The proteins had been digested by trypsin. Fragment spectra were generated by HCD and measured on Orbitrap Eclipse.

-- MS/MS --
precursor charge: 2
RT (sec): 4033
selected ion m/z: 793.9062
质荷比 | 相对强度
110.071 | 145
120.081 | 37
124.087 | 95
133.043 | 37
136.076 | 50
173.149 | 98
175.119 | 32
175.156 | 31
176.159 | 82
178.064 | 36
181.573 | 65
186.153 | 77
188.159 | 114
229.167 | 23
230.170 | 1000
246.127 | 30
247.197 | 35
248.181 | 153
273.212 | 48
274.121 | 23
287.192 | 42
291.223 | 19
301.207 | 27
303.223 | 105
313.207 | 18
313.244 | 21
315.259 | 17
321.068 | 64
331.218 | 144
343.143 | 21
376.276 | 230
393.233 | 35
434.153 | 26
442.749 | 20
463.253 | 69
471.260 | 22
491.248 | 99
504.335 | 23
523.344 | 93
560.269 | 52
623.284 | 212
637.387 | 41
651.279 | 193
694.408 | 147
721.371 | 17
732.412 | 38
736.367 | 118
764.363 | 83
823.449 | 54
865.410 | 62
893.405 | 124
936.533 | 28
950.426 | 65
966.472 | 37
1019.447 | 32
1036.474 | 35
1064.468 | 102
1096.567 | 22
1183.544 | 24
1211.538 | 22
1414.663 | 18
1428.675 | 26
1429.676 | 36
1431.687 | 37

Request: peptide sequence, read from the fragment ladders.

Converting the precursor at m/z 793.9062 (2+) to neutral mass gives 1585.798 Da.

y ions read from the C-terminal end; the starting point is water plus a proton (19.018):
y1 376.276: +357.258 = K(+229.16)
y2 523.344: +147.068 = F
y3 637.387: +114.043 = N
y4 694.408: +57.021 = G
y5 823.449: +129.041 = E
y6 936.533: +113.084 = L/I
y7 1096.567: +160.034 = C(+57.02)
Interval from the last y ion to the full peptide (MH+): 490.24 = a gap that fits C(+57.02) + T, or M(+15.99) + N, after taking off the terminal +229.16 (order open)

b series, N-terminal residue first, counted from a proton (1.007):
b1 331.218: +330.211 = T with the terminal +229.16
b2 491.248: +160.030 = C(+57.02)
b3 651.279: +160.031 = C(+57.02)
b4 764.363: +113.084 = L/I
b5 893.405: +129.042 = E
b6 950.426: +57.021 = G
b7 1064.468: +114.042 = N
b8 1211.538: +147.070 = F
MH+ minus water minus the last b ion: 357.26 = K(+229.16)

So the match is [TMT6plex]-TC[Carbamidomethyl]C[Carbamidomethyl]LEGNFK[TMT6plex], and its mass works out to 1585.800 Da. The ladders do not distinguish L from I.

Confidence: 0.99
Fragment assignments: 120.081 [immonium F] | 133.043 [immonium C(cam)] | 230.170 [cleaved tag] | 303.223 [a1] | 331.218 [b1] | 376.276 [y1] | 434.153 [int. C[Carbamidomethyl]C[Carbamidomethyl]L] | 463.253 [a2] | 491.248 [b2] | 523.344 [y2] | 623.284 [a3] | 637.387 [y3] | 651.279 [b3] | 694.408 [y4] | 736.367 [a4] | 764.363 [b4] | 823.449 [y5] | 865.410 [a5] | 893.405 [b5] | 936.533 [y6] | 950.426 [b6] | 1036.474 [a7] | 1064.468 [b7] | 1096.567 [y7] | 1183.544 [a8] | 1211.538 [b8]